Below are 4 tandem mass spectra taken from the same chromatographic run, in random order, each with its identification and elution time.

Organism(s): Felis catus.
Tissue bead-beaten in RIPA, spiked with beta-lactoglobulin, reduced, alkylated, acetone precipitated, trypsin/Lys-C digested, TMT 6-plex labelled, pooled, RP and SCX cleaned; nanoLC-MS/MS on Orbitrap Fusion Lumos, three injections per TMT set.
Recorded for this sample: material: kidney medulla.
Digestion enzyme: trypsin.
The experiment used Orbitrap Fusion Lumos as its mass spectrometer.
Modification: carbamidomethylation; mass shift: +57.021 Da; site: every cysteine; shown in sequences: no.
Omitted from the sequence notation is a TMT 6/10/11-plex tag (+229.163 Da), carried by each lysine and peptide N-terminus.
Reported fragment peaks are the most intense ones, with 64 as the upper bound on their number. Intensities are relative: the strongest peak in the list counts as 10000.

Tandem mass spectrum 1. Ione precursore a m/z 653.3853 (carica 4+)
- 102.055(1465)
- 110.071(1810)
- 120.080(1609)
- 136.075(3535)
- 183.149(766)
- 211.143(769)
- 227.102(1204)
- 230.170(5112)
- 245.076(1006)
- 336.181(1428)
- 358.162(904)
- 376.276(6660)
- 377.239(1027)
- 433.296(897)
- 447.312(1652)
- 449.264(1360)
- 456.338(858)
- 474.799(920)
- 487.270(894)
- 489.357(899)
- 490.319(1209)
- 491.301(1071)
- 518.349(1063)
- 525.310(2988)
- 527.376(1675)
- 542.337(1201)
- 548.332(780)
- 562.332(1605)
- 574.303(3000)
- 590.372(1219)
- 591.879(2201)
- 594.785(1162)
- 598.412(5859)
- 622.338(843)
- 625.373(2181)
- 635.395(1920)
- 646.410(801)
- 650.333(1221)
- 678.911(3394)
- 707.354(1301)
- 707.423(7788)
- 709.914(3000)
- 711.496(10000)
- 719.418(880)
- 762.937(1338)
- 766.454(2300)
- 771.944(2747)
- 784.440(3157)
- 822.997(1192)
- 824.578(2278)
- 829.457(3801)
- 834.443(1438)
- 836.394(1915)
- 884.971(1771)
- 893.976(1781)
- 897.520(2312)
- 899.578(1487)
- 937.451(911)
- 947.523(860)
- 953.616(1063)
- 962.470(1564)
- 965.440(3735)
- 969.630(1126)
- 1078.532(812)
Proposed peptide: LLAALLEDEGSSGRPLLQAAK (prob. 0.99)
Peak identities:
376.276: y1
447.312: y2
518.349: y3
646.410: y4
969.630: y7
591.879: y9(2+)
635.395: y10(2+)
678.911: y11(2+)
707.423: y12(2+)
771.944: y13(2+)
829.457: y14(2+)
893.976: y15(2+)
456.338: b2
527.376: b3
598.412: b4
711.496: b5
824.578: b6
953.616: b7
762.937: y13-H2O(2+)
884.971: y15-H2O(2+)
183.149: int(PL-CO)
211.143: int(PL)
245.076: int(ED)
358.162: int(LED)
102.055: E immonium
230.170: cleaved tag
Elution time: 146.7 minutes

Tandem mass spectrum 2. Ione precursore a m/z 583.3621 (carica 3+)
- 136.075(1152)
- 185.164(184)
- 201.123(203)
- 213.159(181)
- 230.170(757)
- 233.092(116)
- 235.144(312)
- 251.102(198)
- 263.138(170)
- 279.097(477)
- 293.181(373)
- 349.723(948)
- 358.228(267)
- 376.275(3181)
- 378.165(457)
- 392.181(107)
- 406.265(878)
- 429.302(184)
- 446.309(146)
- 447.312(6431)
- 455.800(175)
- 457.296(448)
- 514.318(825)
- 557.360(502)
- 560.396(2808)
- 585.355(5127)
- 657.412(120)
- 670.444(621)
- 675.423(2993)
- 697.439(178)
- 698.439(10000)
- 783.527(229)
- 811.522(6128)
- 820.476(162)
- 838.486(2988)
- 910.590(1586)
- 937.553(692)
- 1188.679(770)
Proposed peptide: GAVGALLVYDIAK (prob. 0.99)
Peak identities:
376.275: y1
447.312: y2
560.396: y3
675.423: y4
838.486: y5
937.553: y6
358.228: b2
457.296: b3
514.318: b4
585.355: b5
698.439: b6
811.522: b7
910.590: b8
1188.679: b10
657.412: y4-H2O
820.476: y5-H2O
429.302: a3
557.360: a5
670.444: a6
783.527: a7
185.164: int(LV-CO)
213.159: int(LV)
235.144: int(VY-CO)
251.102: int(YD-CO)
263.138: int(VY)
279.097: int(YD)
378.165: int(VYD)
392.181: int(YDI)
136.075: Y immonium
230.170: cleaved tag
Elution time: 144.9 minutes

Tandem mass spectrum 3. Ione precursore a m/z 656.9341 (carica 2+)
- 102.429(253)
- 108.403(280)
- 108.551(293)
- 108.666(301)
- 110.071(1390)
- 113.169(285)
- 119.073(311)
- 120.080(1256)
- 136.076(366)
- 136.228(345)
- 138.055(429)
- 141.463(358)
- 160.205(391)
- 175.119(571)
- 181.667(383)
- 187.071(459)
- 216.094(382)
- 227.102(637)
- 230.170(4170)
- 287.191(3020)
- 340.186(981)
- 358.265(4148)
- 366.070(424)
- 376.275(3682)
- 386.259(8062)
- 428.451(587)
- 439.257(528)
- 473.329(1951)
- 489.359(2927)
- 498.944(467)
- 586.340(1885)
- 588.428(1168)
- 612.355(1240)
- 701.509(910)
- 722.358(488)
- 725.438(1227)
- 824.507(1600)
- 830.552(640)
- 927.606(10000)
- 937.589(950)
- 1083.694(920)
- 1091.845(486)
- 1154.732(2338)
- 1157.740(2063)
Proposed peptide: GVPELVLK (prob. 0.99)
Peak identities:
376.275: y1
489.359: y2
588.428: y3
701.509: y4
830.552: y5
927.606: y6
287.191: b1
386.259: b2
612.355: b4
725.438: b5
824.507: b6
937.589: b7
358.265: a2
227.102: int(PE)
340.186: int(PEL)
439.257: int(VPEL)
230.170: cleaved tag
Elution time: 111.7 minutes

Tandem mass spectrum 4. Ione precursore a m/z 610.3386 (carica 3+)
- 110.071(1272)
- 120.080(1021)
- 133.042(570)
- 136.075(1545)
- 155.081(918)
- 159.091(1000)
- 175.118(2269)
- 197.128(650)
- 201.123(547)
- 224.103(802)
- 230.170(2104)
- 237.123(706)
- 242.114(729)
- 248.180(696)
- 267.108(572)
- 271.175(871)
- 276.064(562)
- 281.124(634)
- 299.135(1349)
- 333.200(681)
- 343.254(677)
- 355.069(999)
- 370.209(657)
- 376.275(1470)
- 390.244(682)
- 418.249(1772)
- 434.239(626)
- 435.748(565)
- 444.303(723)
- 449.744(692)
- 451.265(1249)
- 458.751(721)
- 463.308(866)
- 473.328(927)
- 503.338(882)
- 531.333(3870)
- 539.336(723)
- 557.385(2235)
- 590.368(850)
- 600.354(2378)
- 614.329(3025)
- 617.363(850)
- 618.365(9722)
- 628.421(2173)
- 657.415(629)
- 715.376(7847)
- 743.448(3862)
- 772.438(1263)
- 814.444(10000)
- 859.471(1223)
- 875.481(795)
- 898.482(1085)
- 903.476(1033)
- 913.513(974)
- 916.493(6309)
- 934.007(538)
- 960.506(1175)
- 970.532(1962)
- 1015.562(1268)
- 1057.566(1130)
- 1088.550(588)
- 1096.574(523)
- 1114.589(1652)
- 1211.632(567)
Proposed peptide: TSLSPGSGVVTYYLR (prob. 0.99)
Peak identities:
175.118: y1
451.265: y3
614.329: y4
715.376: y5
814.444: y6
913.513: y7
970.532: y8
1057.566: y9
1114.589: y10
1211.632: y11
418.249: b2
531.333: b3
618.365: b4
772.438: b6
859.471: b7
916.493: b8
1015.562: b9
271.175: y2-NH3
434.239: y3-NH3
1096.574: y10-H2O
600.354: b4-H2O
898.482: b8-H2O
503.338: a3
590.368: a4
155.081: int(PG)
201.123: int(SL)
224.103: int(SPG-H2O)
242.114: int(SPG)
299.135: int(PGSG)
136.075: Y immonium
230.170: cleaved tag
Elution time: 118.8 minutes